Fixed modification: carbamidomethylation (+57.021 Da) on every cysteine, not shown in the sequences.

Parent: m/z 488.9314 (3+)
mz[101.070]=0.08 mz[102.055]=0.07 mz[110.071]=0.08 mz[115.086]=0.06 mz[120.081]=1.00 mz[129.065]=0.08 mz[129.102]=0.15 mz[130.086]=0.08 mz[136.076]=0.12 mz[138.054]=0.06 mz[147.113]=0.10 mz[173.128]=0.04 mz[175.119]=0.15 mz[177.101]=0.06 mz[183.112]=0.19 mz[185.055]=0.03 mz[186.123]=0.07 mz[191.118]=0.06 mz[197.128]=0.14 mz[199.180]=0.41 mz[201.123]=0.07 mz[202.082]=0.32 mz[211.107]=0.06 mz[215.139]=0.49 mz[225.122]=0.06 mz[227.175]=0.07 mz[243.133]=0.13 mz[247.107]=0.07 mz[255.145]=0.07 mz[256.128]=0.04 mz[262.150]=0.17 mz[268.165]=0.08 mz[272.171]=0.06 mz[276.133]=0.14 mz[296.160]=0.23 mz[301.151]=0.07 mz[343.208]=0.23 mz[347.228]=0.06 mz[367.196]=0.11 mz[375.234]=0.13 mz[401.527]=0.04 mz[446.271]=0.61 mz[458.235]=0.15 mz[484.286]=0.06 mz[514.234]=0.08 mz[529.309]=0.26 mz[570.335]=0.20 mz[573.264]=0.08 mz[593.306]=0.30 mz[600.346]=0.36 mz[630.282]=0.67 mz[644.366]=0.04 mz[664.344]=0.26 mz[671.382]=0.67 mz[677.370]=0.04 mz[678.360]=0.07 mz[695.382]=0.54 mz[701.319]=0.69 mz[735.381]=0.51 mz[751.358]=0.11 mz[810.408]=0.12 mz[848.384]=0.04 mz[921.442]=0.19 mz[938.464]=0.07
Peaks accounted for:
| m/z | ion |
|---|---|
| 147.113 | y1 |
| 347.228 | y3 |
| 484.286 | y4 |
| 695.382 | y6 |
| 810.408 | y7 |
| 938.464 | y8 |
| 227.175 | b2 |
| 129.102 | y1-H2O |
| 130.086 | y1-NH3 |
| 677.370 | y6-H2O |
| 678.360 | y6-NH3 |
| 921.442 | y8-NH3 |
| 199.180 | a2 |
| 101.070 | Imm-Q |
| 110.071 | Imm-H |
Sequence: ILSNVQDPNHSIK
Confidence in the match: almost certain
Other possibilities: n/a
PTMs: none
Formula: C63H105N19O21
Theoretical neutral mass: 1463.7732 Da
Precursor error: -0.6 ppm
Explained intensity: 18%
Bond coverage: 7 of 12
Protein match: Ge1_WD40 domain-containing protein (A0A3Q0KLN6)
Residues: 1077-1089
Organism: Schistosoma mansoni
Observed mass: 1463.772 Da

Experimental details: Sample source (organism): Schistosoma mansoni. Experimental condition: material: esophageal fragment of adult worm; time: adult, 45 days after mouse infection. Proteolysis: trypsin. Recorded on Q Exactive HF.